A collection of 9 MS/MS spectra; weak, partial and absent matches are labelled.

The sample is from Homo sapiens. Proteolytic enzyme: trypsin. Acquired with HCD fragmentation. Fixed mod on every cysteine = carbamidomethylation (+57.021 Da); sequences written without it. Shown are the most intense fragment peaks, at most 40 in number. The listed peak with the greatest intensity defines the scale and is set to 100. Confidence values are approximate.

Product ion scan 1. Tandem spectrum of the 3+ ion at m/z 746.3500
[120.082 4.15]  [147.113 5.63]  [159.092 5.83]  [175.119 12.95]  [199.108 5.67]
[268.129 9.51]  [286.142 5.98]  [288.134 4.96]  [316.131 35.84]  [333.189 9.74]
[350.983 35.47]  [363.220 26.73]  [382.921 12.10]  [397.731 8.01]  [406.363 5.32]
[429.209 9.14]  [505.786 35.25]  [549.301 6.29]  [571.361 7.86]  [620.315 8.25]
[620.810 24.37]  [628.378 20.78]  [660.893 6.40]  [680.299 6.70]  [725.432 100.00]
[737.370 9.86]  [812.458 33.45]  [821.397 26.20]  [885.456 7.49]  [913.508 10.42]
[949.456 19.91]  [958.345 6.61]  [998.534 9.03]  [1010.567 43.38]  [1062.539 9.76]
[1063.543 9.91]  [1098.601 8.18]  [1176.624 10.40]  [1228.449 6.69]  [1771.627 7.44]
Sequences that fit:
#1 GSDNSSYDEALSPTSPGPLSVR at M+1 [90%]
Elemental formula: C93H146N26O38
Intensity explained: 52%
Neutral mass: 2236.028 Da (M+1 peak)
Marked peaks:
175.119	y1
199.108	int. PT
268.129	int. SPT-H2O
286.142	int. SPT
363.220	y7 2+
397.731	y8-H2O 2+
505.786	y10 2+
549.301	y11 2+
571.361	y5
628.378	y6
725.432	y7
812.458	y8
913.508	y9
1010.567	y10

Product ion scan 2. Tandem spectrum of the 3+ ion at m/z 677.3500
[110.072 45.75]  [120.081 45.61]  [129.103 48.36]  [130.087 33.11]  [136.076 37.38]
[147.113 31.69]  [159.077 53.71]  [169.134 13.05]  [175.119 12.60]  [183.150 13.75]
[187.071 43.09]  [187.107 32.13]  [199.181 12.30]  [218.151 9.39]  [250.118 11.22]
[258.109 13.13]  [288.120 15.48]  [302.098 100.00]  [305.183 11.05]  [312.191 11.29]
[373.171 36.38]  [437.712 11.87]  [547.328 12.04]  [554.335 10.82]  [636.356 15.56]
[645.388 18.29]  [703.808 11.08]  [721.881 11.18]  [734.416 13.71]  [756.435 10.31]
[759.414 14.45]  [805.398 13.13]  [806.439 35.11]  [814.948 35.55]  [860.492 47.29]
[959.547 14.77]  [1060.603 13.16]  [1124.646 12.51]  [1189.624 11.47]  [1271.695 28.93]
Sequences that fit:
#1 GEDVPLTEQTVSQVLQSAK at M+1 [75%]
#2 GEDVPLTEQ[Deamidated]TVSQVLQSAK [15%]
Neutral mass: 2029.028 Da (M+1 peak)
Marked peaks, taking the likeliest candidate:
129.103	y1-H2O
130.087	y1-NH3
147.113	y1
159.077	a2
187.071	b2
187.107	int. VS
218.151	y2
258.109	int. EQ
302.098	b3
305.183	y3
312.191	int. PLT
645.388	y6
756.435	y7-NH3
806.439	y15-NH3 2+
814.948	y15 2+
860.492	y8
959.547	y9
1060.603	y10

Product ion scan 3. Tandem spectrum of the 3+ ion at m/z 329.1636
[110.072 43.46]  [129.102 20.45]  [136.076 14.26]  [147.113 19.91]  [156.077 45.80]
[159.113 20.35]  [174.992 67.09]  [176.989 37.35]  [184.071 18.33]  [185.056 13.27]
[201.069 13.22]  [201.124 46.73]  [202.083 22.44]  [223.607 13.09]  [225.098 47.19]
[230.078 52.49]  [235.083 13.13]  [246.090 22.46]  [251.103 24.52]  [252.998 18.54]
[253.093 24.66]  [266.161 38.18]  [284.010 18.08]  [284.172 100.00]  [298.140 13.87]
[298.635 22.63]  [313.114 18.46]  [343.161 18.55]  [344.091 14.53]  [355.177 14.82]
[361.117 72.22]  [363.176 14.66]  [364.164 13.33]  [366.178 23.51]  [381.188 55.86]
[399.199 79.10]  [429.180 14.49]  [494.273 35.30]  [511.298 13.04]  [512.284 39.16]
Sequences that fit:
#1 MNDILN[Deamidated]HK [99%]
Elemental formula: C41H68N12O14S
Precursor mass error: -0.9 ppm
Intensity explained: 48%
Neutral mass: 984.469 Da
Marked peaks:
110.072	immonium H
129.102	y1-H2O
147.113	y1
246.090	b2
266.161	y2-H2O
284.172	y2
343.161	int. NDI
344.091	b3-NH3
361.117	b3
366.178	int. LN[Deamidated]H
381.188	y3-H2O
399.199	y3
494.273	y4-H2O
512.284	y4

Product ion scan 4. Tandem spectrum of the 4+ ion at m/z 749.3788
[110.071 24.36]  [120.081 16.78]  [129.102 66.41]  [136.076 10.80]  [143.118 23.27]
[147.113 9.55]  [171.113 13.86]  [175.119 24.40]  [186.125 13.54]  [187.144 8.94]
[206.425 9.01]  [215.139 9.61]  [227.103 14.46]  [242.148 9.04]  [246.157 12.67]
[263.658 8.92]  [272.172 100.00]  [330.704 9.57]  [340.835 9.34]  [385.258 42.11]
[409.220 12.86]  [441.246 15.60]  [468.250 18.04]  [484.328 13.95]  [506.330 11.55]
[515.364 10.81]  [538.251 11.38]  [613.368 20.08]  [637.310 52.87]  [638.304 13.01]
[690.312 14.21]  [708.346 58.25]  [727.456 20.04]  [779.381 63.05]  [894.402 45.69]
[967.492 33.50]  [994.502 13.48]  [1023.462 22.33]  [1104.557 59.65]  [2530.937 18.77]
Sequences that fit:
#1 TGTYRQLFHPEQLITGKEDAANNYAR at M+1 [90%]
Elemental formula: C131H201N39O42
Intensity explained: 52%
Neutral mass: 2993.486 Da (M+1 peak)
Marked peaks:
110.071	immonium H
120.081	immonium F
136.076	immonium Y
175.119	y1
186.125	int. GK
187.144	int. IT-CO
215.139	int. IT
227.103	int. PE
242.148	int. QL
246.157	y2
409.220	y3
637.310	y5
690.312	b6-NH3
708.346	y6
779.381	y7
894.402	y8
967.492	b8
1023.462	y9
1104.557	b9

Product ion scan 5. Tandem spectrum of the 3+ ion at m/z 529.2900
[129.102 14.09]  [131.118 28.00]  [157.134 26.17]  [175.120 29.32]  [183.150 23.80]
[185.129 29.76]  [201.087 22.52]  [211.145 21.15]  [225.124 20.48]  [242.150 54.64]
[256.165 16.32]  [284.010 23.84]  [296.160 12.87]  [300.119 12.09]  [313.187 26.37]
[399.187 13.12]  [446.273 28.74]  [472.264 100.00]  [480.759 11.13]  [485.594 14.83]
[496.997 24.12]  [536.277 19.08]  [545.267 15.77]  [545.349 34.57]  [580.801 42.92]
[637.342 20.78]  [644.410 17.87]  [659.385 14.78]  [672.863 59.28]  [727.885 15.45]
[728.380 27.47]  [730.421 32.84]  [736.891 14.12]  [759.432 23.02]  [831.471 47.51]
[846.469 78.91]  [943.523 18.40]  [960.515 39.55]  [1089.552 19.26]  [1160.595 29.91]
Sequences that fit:
#1 IQALAEETAQN[Deamidated]LKR [55%]
#2 IQALAEETAQ[Deamidated]NLKR [45%]
Neutral mass: 1584.848 Da
Marked peaks, taking the likeliest candidate:
157.134	int. AL-CO
175.120	y1
185.129	int. AL
201.087	int. AE
225.124	b2-NH3
242.150	b2
256.165	int. ALA
296.160	b3-NH3
313.187	b3
480.759	y8 2+
536.277	y9-H2O 2+
580.801	y10 2+
637.342	y11 2+
659.385	y5
672.863	y12 2+
727.885	y13-H2O 2+
728.380	y13-NH3 2+
730.421	y6
736.891	y13 2+
831.471	y7
960.515	y8
1089.552	y9
1160.595	y10

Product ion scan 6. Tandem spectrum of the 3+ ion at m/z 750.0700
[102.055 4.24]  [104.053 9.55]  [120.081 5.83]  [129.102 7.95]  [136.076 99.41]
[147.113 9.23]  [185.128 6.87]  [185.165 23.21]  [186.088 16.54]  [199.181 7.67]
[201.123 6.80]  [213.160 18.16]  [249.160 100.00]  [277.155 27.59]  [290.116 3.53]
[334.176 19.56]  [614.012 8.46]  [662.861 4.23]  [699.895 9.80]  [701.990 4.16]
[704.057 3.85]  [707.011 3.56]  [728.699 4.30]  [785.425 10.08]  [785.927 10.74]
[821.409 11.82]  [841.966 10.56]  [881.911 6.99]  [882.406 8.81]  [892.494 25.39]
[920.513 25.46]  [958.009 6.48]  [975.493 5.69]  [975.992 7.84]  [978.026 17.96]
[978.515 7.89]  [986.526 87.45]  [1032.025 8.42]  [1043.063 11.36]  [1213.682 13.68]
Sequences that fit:
#1 YLGMTLVEQPKGEELSAAAIK [90%]
Elemental formula: C100H166N24O32S
Precursor mass error: +2.7 ppm
Intensity explained: 76%
Neutral mass: 2247.188 Da
Marked peaks:
102.055	immonium E
104.053	immonium M
129.102	y1-H2O
136.076	immonium Y
147.113	y1
185.128	int. AI
185.165	int. LV-CO
201.123	int. LS
213.160	int. LV
249.160	a2
277.155	b2
290.116	int. GMT
334.176	b3
662.861	y13-NH3 2+
785.425	y15 2+
785.927	y15 2+ iso1
841.966	y16 2+
892.494	y17 2+
958.009	y18 2+
986.526	y19 2+
1043.063	y20 2+
1213.682	y12

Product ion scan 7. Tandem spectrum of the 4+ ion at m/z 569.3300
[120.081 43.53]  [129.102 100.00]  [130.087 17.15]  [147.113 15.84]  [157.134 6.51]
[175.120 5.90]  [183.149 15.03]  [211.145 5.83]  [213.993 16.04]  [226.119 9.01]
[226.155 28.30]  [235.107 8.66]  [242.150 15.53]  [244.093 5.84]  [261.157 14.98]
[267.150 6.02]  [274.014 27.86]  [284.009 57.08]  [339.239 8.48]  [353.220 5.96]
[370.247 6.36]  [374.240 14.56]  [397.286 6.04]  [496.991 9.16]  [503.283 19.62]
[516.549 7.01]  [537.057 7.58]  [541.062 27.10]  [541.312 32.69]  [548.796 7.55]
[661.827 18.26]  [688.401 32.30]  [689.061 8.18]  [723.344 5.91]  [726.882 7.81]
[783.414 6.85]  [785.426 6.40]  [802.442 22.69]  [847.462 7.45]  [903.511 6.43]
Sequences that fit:
#1 IPKIQKLLQDFFNGKELNK at M+1 [85%]
Elemental formula: C106H173N27O28
Intensity explained: 56%
Neutral mass: 2273.291 Da (M+1 peak)
Marked peaks:
120.081	immonium F
129.102	y1-H2O
130.087	y1-NH3
147.113	y1
183.149	a2
211.145	b2
261.157	y2
339.239	b3
370.247	int. KIQ
374.240	y3
503.283	y4
516.549	y17 4+
548.796	y9 2+
661.827	y11-NH3 2+
688.401	y6
726.882	y12 2+
783.414	y13 2+
785.426	y7-NH3
802.442	y7
847.462	y14 2+

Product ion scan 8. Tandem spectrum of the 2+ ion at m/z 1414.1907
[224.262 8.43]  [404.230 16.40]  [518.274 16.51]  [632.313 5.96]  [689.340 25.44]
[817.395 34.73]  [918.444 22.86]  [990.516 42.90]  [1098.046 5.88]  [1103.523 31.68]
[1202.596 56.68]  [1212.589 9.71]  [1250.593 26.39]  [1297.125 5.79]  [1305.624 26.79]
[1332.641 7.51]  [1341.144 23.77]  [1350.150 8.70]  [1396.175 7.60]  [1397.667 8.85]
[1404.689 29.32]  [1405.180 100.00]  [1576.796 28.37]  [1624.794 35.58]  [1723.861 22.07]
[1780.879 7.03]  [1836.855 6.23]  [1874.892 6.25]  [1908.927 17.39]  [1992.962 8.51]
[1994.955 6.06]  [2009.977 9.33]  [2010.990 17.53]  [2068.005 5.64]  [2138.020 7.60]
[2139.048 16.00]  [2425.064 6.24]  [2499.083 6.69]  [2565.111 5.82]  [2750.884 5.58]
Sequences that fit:
#1 SGPFGQLFRPDNFIFGQTGAGNNWAK at M+1 [90%]
Elemental formula: C130H184N36O36
Intensity explained: 79%
Neutral mass: 2826.367 Da (M+1 peak)
Marked peaks:
404.230	y3
518.274	y4
632.313	y5
689.340	y6
817.395	y8
918.444	y9
990.516	b9
1098.046	b21 2+
1103.523	y11
1202.596	b11
1250.593	y12
1332.641	y24-H2O 2+
1404.689	precursor-H2O 2+
1405.180	precursor-NH3 2+
1576.796	b14
1624.794	y15
1723.861	b15
1780.879	b16
1836.855	y17
1908.927	b17
1992.962	y18
2009.977	b18
2010.990	b18 iso1
2138.020	b20

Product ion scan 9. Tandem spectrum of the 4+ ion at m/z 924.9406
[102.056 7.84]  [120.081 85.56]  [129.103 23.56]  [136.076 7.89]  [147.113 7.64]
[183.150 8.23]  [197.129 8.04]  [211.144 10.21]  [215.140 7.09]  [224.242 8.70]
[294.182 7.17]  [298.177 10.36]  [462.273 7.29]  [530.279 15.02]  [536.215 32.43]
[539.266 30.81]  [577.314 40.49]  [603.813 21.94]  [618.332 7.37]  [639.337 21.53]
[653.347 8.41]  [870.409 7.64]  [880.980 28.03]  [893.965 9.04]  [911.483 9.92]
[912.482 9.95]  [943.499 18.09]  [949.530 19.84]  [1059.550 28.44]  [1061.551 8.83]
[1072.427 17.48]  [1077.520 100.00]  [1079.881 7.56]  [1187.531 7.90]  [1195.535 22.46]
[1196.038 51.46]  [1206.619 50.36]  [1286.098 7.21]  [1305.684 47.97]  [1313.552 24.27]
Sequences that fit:
#1 KIGYNPDTVAFVPISGWN[Deamidated]GDNMLEPSANMPWFK [65%]
#2 KIGYNPDTVAFVPISGWNGDN[Deamidated]MLEPSANMPWFK [15%]
#3 KIGYNPDTVAFVPISGWNGDNMLEPSANMPWFK at M+1 [5%]
Neutral mass: 3695.733 Da
Marked peaks, taking the likeliest candidate:
102.056	immonium E
120.081	immonium F
129.103	y1-H2O
136.076	immonium Y
147.113	y1
183.150	int. PI-CO
197.129	int. VP
211.144	int. PI
294.182	y2
298.177	int. PIS
462.273	b4
530.279	b10 2+
539.266	y9 2+
577.314	y4
603.813	b11 2+
653.347	b12 2+
1059.550	b10
1077.520	y9
1187.531	y21-H2O 2+
1206.619	b11
1305.684	b12